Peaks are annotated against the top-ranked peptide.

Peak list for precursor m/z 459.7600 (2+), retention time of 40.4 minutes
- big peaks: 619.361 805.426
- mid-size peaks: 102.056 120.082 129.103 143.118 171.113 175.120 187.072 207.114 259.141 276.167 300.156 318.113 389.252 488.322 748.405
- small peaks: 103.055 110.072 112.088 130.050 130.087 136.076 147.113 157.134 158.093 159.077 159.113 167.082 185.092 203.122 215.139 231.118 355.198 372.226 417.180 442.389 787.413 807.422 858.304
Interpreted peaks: [(805.426, "y7"), (619.361, "y5"), (171.113, "b2"), (488.322, "y4"), (389.252, "y3"), (175.120, "y1"), (748.405, "y6"), (102.056, "imm E"), (318.113, "internal GEM"), (276.167, "y2"), (259.141, "y2-NH3"), (143.118, "a2"), (187.072, "internal GE"), (300.156, "b3"), (231.118, "internal MV"), (372.226, "y3-NH3"), (203.122, "internal MV-CO"), (417.180, "internal GEMV"), (787.413, "y7-H2O"), (158.093, "y1-NH3"), (112.088, "imm R-NH3"), (215.139, "internal LT"), (159.077, "internal GE-CO")]
Top hit: LGEMVLTR
Assignment confidence: 99%
Could also be: n/a
Modifications: none
Precursor mass error: +5.4 ppm
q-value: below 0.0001
Neutral mass: 917.505 Da
Order not fixed by the main ion series: none

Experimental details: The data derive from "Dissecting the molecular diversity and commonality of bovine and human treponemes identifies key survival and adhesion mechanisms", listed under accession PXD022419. Experimental condition: material: cell pellet. Protease for the digest: trypsin. Note that the instrument was Q Exactive.